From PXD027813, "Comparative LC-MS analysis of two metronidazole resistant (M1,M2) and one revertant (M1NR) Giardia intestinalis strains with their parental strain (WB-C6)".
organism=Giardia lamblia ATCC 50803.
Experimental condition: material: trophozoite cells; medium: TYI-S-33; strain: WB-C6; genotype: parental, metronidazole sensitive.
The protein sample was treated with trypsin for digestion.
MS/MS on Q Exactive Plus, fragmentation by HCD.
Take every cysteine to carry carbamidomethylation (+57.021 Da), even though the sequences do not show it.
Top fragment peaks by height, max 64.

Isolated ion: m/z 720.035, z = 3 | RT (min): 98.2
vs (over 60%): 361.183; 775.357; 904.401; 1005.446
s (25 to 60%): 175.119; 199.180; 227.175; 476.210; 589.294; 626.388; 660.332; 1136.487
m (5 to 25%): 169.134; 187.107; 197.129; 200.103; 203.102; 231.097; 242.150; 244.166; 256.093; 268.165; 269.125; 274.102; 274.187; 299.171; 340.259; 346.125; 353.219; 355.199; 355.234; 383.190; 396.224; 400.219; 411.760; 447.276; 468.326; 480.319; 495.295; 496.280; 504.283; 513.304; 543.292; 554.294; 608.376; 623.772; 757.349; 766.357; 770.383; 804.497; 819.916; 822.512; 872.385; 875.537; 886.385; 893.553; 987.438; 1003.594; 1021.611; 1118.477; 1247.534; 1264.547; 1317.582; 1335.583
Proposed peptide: ILLQGTPVAQMTEDAIDGER as its M+1 isotope (0.90)
Modifications: none
Elemental formula: C91H153N25O33S
Bonds covered: 14 of 19
Order taken from the database: Q4-T6, P7-V8, G18-E19
Peak labels: 169.13 [internal PV-CO], 175.12 [y1], 197.13 [internal PV], 199.18 [a2], 200.10 [internal AQ], 203.10 [internal TE-CO], 227.18 [b2], 231.10 [internal TE], 242.15 [internal LQ], 268.17 [internal PVA], 299.17 [internal LQG], 340.26 [b3], 346.13 [internal TED], 355.20 [internal GTPV], 355.23 [internal LLQ], 361.18 [y3], 396.22 [internal PVAQ], 400.22 [internal LQGT], 476.21 [y4], 589.29 [y5], 608.38 [b6-H2O], 623.77 [y11-H2O++], 626.39 [b6], 660.33 [y6], 757.35 [y7-H2O], 766.36 [y14++], 775.36 [y7], 804.50 [b8-H2O], 822.51 [b8], 875.54 [b9-H2O], 886.39 [y8-H2O], 893.55 [b9], 904.40 [y8], 987.44 [y9-H2O], 1003.59 [b10-H2O], 1005.45 [y9], 1021.61 [b10], 1118.48 [y10-H2O], 1136.49 [y10], 1264.55 [y11], 1317.58 [y12-H2O], 1335.58 [y12]